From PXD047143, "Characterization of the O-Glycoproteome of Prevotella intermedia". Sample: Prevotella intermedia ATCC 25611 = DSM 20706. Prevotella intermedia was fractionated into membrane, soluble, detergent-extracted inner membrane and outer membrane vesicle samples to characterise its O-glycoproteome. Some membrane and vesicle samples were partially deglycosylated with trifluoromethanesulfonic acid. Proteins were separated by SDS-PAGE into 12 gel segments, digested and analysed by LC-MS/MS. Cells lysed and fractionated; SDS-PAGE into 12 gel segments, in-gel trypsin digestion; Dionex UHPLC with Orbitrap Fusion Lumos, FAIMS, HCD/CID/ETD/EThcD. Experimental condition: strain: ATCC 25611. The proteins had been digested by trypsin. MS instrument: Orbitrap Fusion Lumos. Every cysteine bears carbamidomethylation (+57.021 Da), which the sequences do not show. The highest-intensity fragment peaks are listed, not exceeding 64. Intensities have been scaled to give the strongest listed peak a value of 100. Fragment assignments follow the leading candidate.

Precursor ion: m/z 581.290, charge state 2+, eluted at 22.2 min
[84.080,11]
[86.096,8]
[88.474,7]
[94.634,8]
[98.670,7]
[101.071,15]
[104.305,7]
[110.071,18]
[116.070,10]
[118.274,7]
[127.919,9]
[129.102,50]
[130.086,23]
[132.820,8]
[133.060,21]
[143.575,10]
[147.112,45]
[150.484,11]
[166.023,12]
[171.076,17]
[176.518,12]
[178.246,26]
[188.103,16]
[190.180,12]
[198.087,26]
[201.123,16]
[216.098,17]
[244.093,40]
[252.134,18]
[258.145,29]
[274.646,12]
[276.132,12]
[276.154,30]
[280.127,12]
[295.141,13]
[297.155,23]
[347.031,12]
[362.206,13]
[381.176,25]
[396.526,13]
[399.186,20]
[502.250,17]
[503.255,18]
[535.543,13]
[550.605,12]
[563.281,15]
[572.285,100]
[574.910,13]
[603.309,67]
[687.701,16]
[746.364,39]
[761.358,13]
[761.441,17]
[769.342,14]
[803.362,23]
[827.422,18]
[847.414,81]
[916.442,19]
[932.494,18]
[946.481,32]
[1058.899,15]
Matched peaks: immonium K-NH3 = 84.080; immonium L/I = 86.096; a1 = 101.071; y1-H2O = 129.102; y1-NH3 = 130.086; y1 = 147.112; a2 = 188.103; b2-H2O = 198.087; b2 = 216.098; y2-H2O = 258.145; y2 = 276.154; b3-H2O = 297.155; b4-NH3 = 399.186; precursor-H2O++ = 572.285; y6 = 746.364; y7 = 847.414; y8 = 946.481
Peptide: QSVTENNIEK - very strong, 99%
PTMs: none | Elemental formula: C47H80N14O20 | Calculated mass: 1160.5673 Da | Intensity explained: 45% | Cleavages seen: 5 of 9 | Protein: TIGR00341 family protein (CTM50_02560, A0A2D3N9G1) | Residues: 256-265 | Organism: Prevotella intermedia | Neutral mass: 1160.565 Da | Stretches of unproven order: Q1-S2, E5-I8